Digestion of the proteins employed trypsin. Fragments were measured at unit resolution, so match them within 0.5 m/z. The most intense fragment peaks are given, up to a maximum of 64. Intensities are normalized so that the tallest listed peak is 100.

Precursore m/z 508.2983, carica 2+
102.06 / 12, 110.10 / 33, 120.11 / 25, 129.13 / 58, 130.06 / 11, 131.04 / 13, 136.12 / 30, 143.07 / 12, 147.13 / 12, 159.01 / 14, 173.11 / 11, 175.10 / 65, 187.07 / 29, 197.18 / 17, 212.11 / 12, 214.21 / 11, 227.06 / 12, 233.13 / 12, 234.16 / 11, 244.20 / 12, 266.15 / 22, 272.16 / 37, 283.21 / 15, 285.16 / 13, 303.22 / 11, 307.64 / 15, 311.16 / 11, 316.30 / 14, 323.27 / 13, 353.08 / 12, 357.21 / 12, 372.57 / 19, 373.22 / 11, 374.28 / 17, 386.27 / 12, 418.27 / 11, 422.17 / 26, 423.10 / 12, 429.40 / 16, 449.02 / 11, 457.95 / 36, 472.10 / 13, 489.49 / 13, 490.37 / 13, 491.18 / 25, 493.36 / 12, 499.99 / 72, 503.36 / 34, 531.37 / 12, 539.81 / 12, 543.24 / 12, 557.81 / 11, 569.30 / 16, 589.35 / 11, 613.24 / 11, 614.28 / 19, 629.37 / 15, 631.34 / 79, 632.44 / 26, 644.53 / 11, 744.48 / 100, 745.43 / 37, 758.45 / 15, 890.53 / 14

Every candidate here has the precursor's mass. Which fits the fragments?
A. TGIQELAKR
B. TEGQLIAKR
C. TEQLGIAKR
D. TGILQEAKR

Candidate D: TGILQEAKR.

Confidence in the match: very high, 99%
Peak assignments: 175.10 y(1) +R, 303.22 y(2) +K, 374.28 y(3) +A, 503.36 y(4) +E, 631.34 y(5) +Q, 316.30 y(5)²⁺, 744.48 y(6) +L, 429.40 y(7)²⁺ +I, 457.95 y(8)²⁺ +G, 159.01 b(2) +TG, 272.16 b(3) +I, 131.04 a(2), 244.20 a(3), 357.21 y(3)-NH3 or a(4), 632.44 y(5) 13C, 745.43 y(6) 13C